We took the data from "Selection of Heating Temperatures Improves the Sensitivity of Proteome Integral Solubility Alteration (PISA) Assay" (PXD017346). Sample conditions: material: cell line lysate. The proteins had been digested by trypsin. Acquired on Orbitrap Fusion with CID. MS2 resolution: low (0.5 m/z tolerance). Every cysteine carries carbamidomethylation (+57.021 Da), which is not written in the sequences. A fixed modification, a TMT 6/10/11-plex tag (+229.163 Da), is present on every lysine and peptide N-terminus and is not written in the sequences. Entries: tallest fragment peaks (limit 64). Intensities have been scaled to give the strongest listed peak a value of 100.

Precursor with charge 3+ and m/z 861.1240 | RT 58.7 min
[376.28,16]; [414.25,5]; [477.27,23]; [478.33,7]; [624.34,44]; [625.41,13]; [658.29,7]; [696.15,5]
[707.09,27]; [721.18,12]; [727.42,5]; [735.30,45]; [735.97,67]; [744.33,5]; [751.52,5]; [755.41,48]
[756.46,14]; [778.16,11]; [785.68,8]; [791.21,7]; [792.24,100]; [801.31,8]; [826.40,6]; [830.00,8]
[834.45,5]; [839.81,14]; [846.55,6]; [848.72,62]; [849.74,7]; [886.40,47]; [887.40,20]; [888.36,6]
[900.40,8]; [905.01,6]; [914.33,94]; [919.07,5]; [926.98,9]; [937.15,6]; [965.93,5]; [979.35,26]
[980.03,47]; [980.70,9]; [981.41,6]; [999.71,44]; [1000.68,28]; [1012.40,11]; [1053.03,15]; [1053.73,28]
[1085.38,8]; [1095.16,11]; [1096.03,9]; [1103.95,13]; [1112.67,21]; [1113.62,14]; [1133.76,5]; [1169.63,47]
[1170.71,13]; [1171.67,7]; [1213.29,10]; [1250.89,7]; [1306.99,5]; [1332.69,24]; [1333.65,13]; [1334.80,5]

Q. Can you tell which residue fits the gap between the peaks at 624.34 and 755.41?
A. The residue matching the gap of 131.07 is methionine (M), residue mass 131.04.

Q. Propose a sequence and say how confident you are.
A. SLEGGGAGPVDYHLLMMFTK (confidence 99%)

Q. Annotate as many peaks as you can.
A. 376.28 (y1), 477.27 (y2), 478.33 (y2 iso1), 624.34 (y3), 625.41 (y3 iso1), 707.09 (y9++), 735.30 (b13++), 755.41 (y4), 756.46 (y4 iso1), 792.24 (b14++), 801.31 (b7), 848.72 (b15++), 886.40 (y5), 887.40 (y5 iso1), 905.01 (b16-H2O++), 914.33 (b16++), 926.98 (y14++), 979.35 (b17++), 999.71 (y6), 1000.68 (y6 iso1), 1012.40 (y17++), 1053.03 (b18++), 1103.95 (b19++), 1112.67 (y7), 1113.62 (y7 iso1), 1169.63 (b11), 1170.71 (b11 iso1), 1332.69 (b12), 1333.65 (b12 iso1)

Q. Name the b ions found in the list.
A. b7, b11, b12, b13, b14, b15, b16, b17, b18 and b19.

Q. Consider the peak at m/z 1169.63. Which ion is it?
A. Peak at m/z 1169.63, assigned b11: the first 11 residues (SLEGGGAGPVD), charge 1+.